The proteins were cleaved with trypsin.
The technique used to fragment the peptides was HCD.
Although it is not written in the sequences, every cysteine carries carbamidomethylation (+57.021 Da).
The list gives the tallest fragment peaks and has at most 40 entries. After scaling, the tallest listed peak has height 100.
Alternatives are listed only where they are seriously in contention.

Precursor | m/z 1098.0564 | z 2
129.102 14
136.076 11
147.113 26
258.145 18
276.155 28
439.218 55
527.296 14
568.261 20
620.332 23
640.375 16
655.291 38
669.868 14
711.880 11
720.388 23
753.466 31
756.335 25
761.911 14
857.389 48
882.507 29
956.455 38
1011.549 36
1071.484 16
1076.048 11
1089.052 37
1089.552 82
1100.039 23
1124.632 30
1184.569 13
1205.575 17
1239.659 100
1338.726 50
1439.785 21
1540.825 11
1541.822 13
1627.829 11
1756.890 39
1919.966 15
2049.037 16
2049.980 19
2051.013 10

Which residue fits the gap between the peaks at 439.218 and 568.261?
For a gap of 129.043, the match is glutamate (E), with residue mass 129.043.

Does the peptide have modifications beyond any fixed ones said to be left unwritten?
Yes, specifically deamidation on Q8.

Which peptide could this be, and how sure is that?
  RIQEIIEQ[+0.9840]LDVTTSEYEK | firm

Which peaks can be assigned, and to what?
129.102 y1-18
136.076 Y immonium
147.113 y1
258.145 y2-18
276.155 y2
439.218 y3
527.296 b4
568.261 y4
620.332 b10^2+
640.375 b5
655.291 y5
669.868 b11^2+
711.880 b12-17^2+
720.388 b12^2+
753.466 b6
756.335 y6
761.911 b13-18^2+
857.389 y7
882.507 b7
956.455 y8
1011.549 b8
1071.484 y9
1089.052 p-18^2+
1089.552 p-17^2+
1124.632 b9
1184.569 y10
1239.659 b10
1338.726 b11
1439.785 b12
1540.825 b13
1541.822 b13 13C
1627.829 b14
1756.890 b15
1919.966 b16